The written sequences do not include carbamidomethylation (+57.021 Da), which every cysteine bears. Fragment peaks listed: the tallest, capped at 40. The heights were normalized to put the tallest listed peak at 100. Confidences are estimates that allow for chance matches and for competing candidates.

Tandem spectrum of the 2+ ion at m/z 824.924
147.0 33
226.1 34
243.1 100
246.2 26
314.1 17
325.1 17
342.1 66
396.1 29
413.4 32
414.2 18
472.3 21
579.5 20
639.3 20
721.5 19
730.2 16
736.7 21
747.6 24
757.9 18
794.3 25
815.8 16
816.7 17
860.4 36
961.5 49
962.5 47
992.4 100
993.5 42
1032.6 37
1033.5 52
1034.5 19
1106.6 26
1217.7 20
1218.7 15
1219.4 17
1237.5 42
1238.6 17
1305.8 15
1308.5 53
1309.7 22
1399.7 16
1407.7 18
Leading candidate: ATN[+0.9840]GSGQATSTAELLVK, tentative, 55%; else ATNGSGQ[+0.9840]ATSTAELLVK, speculative, 30%
Same sequence; the site is what is uncertain.
Protein: Titin (TTN, Q8WZ42)
Protein's organism: Homo sapiens
Fragment annotation for the first candidate: 147.0 [y(1)+] | 246.2 [y(2)+] | 472.3 [y(4)+] | 815.8 [parent-H2O++] | 860.4 [y(8)+] | 961.5 [y(9)+] | 1032.6 [y(10)+] | 1217.7 [y(12)+] | 1218.7 [y(12)+ iso1]

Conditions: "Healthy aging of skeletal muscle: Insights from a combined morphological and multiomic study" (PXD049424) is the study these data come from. The biological source of the sample is Homo sapiens. Recorded for this sample: material: skeletal muscle biopsy; clinical group: healthy (no neuromuscular disorder); extract: whole tissue protein lysate, tryptic digest. The enzyme used for digestion was trypsin. The fragmentation method was HCD, and the measurements were made on Orbitrap Fusion Lumos. MS2 resolution: low (0.5 m/z tolerance).